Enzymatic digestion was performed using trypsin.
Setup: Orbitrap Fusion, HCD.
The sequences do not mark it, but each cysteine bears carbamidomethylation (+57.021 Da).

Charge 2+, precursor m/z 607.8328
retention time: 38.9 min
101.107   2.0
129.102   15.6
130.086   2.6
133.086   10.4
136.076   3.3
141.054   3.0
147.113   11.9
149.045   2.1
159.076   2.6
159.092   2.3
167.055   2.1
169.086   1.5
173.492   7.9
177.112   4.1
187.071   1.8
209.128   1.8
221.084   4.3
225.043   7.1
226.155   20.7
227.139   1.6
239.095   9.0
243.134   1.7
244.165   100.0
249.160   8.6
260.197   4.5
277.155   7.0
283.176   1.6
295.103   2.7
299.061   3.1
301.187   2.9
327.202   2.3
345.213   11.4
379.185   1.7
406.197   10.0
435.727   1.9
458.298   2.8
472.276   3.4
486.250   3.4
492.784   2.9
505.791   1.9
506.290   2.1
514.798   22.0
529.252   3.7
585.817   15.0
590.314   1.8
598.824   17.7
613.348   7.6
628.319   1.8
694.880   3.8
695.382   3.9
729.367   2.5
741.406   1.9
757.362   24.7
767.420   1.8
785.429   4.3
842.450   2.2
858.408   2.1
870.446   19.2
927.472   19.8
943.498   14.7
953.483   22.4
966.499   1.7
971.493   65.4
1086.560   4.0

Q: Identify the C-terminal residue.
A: Lysine, i.e. K.

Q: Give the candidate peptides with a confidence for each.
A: GEWRVEITPK
Reliability: firm, 99%
Runners-up: none

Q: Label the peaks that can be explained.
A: 101.107 imm(K); 129.102 y1-H2O; 130.086 y1-NH3; 147.113 y1; 159.076 a2; 159.092 imm(W); 187.071 b2; 226.155 y2-H2O; 227.139 y2-NH3; 243.134 int. EI; 244.165 y2; 327.202 y3-H2O; 345.213 y3; 379.185 b6^2; 435.727 b7^2; 458.298 y4; 486.250 b8^2; 505.791 y8-H2O^2; 506.290 y8-H2O^2 iso1; 514.798 y8^2; 529.252 b4; 598.824 prec-H2O^2; 628.319 b5; 729.367 a6; 757.362 b6; 842.450 a7; 870.446 b7; 943.498 a8; 953.483 b8-H2O; 971.493 b8

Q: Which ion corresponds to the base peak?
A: At m/z 244.165 the ion is y2, which denotes the last 2 residues (PK), charge 1+.

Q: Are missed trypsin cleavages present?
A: 1 found, after R4.

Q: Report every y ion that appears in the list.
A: y1, y2, y3, y4 and y8.

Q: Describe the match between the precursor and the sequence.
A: The calculated m/z comes out at 607.8300, for an error of +4.5 ppm.